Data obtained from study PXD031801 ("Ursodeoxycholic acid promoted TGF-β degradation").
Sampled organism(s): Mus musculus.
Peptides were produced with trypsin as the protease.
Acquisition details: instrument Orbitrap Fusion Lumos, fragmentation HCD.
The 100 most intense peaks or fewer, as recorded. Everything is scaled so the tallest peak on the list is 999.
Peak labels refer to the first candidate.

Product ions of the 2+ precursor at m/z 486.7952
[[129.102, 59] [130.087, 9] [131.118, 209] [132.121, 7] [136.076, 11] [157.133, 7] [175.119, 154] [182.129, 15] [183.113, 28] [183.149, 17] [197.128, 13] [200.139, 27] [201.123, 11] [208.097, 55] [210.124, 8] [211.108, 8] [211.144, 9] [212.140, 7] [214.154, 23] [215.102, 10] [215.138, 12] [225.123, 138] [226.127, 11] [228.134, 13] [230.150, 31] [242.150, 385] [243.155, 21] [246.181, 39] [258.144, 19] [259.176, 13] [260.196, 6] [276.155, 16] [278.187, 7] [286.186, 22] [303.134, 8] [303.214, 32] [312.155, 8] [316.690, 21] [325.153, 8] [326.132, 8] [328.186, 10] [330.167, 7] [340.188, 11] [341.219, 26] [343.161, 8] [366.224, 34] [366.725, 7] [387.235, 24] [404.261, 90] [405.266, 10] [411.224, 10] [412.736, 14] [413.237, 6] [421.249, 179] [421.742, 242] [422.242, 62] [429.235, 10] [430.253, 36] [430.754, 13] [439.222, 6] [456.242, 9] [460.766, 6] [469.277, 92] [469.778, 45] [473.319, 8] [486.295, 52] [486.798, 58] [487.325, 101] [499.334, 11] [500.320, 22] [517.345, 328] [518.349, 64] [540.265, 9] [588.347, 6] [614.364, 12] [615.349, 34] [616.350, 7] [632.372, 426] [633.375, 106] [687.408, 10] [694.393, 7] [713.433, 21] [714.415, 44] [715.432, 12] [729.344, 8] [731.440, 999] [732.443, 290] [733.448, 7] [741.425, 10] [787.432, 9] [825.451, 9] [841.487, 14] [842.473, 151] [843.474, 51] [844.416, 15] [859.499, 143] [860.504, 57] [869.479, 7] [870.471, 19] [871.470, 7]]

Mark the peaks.
y1 +R	175.12
y2 +K	303.21
y3 +T	404.26
y4 +L	517.35
y4++	259.18
y5 +D	632.37
y5++	316.69
y6 +V	731.44
y6++	366.22
y7 +Q	859.50
y7++	430.25
b2 +LQ	242.15
b3 +V	341.22
b4 +D	456.24
y2-NH3	286.19
y3-NH3	387.24
y4-H2O	499.33
y4-NH3	500.32
y5-H2O	614.36
y5-NH3	615.35
y6-H2O	713.43
y6-NH3	714.42
y7-H2O	841.49
y7-NH3	842.47
y7-H2O++	421.25
y7-NH3++	421.74
b2-NH3	225.12
b4-NH3	439.22
a2	214.15
parent++	486.80
internal LT-H2O	197.13
internal QV-CO	200.14
internal TK-H2O	212.14
internal VD	215.10
internal LT	215.14
internal QV	228.13
internal TK	230.15
internal DLT-H2O	312.16
internal VDL	328.19
internal DLT	330.17
internal QVD	343.16
internal VDLT	429.24
b2-NH3 iso1	226.13
b2 iso1	243.16
y6++ iso1	366.73
y3 iso1	405.27
y7-NH3++ iso1	422.24
y7++ iso1	430.75
y4 iso1	518.35
y5-NH3 iso1	616.35
y5 iso1	633.38
y6 iso1	732.44
y6 iso2	733.45
y7-NH3 iso1	843.47
y7 iso1	860.50

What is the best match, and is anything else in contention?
{"LQVDLTKR": 0.99}

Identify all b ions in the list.
b2, b3 and b4.

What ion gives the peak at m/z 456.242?
The peak at m/z 456.242 is b4: the first 4 residues (LQVD), charge 1+.

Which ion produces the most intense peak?
Identity of m/z 731.440: y6 - the last 6 residues (VDLTKR), charge 1+.